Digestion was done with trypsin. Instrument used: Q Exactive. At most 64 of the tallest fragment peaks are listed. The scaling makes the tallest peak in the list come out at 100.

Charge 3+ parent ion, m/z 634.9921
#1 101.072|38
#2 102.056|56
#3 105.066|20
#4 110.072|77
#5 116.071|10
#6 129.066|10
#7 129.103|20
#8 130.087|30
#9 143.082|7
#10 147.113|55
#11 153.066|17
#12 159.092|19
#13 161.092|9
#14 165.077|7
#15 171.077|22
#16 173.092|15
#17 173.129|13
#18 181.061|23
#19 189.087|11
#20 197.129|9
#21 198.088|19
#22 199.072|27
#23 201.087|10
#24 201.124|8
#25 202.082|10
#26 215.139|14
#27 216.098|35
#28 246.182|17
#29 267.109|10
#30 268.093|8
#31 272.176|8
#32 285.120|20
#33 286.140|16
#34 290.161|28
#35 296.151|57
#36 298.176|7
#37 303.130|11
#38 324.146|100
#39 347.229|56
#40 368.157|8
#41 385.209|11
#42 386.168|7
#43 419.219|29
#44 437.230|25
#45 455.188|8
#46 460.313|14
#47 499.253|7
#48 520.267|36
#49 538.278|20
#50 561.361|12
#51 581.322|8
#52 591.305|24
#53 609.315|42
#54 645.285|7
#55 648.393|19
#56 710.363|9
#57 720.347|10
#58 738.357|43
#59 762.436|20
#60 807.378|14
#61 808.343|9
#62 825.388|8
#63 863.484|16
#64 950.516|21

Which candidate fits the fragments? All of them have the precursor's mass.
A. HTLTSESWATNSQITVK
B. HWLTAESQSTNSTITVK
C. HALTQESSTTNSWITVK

Answer B: HWLTAESQSTNSTITVK.

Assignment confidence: secure
Matched peaks: 101.072 [imm. Q] | 102.056 [imm. E] | 110.072 [imm. H] | 129.103 [y(1)-H2O] | 130.087 [y(1)-NH3] | 147.113 [y(1)] | 159.092 [imm. W] | 161.092 [int(ST-CO)] | 171.077 [int(ST-H2O)] | 173.092 [int(TA)] | 173.129 [int(TV-CO)] | 189.087 [int(ST)] | 197.129 [int(LT-H2O)] | 198.088 [int(SQ-H2O)] | 201.087 [int(AE)] | 201.124 [int(TV)] | 202.082 [int(NS)] | 215.139 [int(LT)] | 216.098 [int(SQ)] | 246.182 [y(2)] | 272.176 [y(5)-H2O++] | 285.120 [int(SQS-H2O)] | 296.151 [a(2)] | 303.130 [int(SQS)] | 324.146 [b(2)] | 347.229 [y(3)] | 419.219 [b(3)-H2O] | 437.230 [b(3)] | 460.313 [y(4)] | 520.267 [b(4)-H2O] | 538.278 [b(4)] | 561.361 [y(5)] | 581.322 [a(5)] | 591.305 [b(5)-H2O] | 609.315 [b(5)] | 648.393 [y(6)] | 710.363 [a(6)] | 720.347 [b(6)-H2O] | 738.357 [b(6)] | 762.436 [y(7)] | 807.378 [b(7)-H2O] | 825.388 [b(7)] | 863.484 [y(8)] | 950.516 [y(9)]